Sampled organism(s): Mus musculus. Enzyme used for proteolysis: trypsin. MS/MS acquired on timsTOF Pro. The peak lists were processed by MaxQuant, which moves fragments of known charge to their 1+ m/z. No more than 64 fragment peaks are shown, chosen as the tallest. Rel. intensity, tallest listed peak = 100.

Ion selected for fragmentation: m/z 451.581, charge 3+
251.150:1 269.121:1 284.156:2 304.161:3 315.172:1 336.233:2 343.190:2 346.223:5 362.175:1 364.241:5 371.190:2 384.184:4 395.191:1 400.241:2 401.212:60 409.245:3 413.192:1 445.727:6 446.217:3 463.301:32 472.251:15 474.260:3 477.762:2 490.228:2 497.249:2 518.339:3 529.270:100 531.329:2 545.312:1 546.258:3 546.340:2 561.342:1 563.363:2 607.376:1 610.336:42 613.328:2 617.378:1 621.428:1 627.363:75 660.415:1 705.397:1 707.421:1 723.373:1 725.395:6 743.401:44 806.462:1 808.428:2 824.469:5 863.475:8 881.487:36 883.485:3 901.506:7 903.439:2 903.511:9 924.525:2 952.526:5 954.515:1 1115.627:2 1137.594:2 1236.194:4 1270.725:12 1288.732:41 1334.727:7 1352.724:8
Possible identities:
- HLLVM(+15.99)K(+86.04)GAPER [0.90]
Modified residues: oxidation on M5 and hydroxyisobutyrylation on K6 | Elemental formula: C59H101N17O17S | Calculated monoisotopic mass: 1351.7282 Da | Intensity explained: 63% | Cleavages seen: 7 of 10 | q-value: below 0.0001
Fragment annotation:
251.150 1 b(2)
269.121 1 unassigned
284.156 2 unassigned
304.161 3 y(2)
315.172 1 unassigned
336.233 2 unassigned
343.190 2 unassigned
346.223 5 b(3)-H2O
362.175 1 int(M(+15.99)K(+86.04))
364.241 5 unassigned
371.190 2 unassigned
384.184 4 y(3)-NH3
395.191 1 unassigned
400.241 2 unassigned
401.212 60 y(3)
409.245 3 unassigned
413.192 1 unassigned
445.727 6 y(7) 2+
446.217 3 unassigned
463.301 32 b(4)
472.251 15 y(4)
474.260 3 unassigned
477.762 2 unassigned
490.228 2 int(M(+15.99)K(+86.04)GA)
497.249 2 unassigned
518.339 3 unassigned
529.270 100 y(5)
531.329 2 unassigned
545.312 1 unassigned
546.258 3 unassigned
546.340 2 b(5)-CH4SO
561.342 1 unassigned
563.363 2 unassigned
607.376 1 unassigned
610.336 42 b(5)
613.328 2 unassigned
617.378 1 unassigned
621.428 1 unassigned
627.363 75 unassigned
660.415 1 unassigned
705.397 1 unassigned
707.421 1 unassigned
723.373 1 unassigned
725.395 6 y(6)-H2O
743.401 44 y(6)
806.462 1 b(6)-H2O
808.428 2 unassigned
824.469 5 b(6)
863.475 8 b(7)-H2O
881.487 36 b(7)
883.485 3 unassigned
901.506 7 unassigned
903.439 2 unassigned
903.511 9 unassigned
924.525 2 a(8)
952.526 5 b(8)
954.515 1 unassigned
1115.627 2 unassigned
1137.594 2 unassigned
1236.194 4 unassigned
1270.725 12 unassigned
1288.732 41 unassigned
1334.727 7 unassigned
1352.724 8 parent